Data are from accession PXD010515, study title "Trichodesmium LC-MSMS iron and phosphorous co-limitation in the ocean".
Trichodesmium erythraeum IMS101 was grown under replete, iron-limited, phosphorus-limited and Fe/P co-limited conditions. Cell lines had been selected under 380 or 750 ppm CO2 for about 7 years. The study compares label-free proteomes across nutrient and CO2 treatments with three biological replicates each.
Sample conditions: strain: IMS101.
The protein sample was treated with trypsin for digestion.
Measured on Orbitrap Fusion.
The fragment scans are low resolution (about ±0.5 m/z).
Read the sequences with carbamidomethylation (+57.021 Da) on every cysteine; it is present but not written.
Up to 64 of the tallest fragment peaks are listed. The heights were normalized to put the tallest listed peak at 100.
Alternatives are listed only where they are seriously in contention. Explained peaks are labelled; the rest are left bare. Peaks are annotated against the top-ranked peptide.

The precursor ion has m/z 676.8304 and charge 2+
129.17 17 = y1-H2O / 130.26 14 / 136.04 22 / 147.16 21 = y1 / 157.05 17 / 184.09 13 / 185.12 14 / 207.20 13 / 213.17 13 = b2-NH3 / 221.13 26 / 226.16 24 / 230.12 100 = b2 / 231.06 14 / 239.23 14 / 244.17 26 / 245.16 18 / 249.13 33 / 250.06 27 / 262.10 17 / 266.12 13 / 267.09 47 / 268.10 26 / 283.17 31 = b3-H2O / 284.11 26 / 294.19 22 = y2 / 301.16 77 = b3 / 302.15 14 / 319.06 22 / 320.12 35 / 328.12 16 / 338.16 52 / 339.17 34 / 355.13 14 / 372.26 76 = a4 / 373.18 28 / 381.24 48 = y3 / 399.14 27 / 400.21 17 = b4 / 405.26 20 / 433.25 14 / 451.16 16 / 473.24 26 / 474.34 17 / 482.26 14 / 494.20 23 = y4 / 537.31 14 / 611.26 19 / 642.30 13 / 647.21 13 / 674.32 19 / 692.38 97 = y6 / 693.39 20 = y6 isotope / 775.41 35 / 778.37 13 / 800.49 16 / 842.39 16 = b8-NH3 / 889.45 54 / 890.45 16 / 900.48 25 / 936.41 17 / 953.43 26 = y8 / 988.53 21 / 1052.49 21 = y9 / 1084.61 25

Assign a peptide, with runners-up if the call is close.
NDAVNM(ox)PTLSFK
Certainty: 99%
Also possible: nothing close

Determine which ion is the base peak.
The ion at m/z 230.12 is b2, corresponding to the first 2 residues (ND), charge 1+.

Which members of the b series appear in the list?
b2, b3 and b4.

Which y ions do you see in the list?
y1, y2, y3, y4, y6, y8 and y9.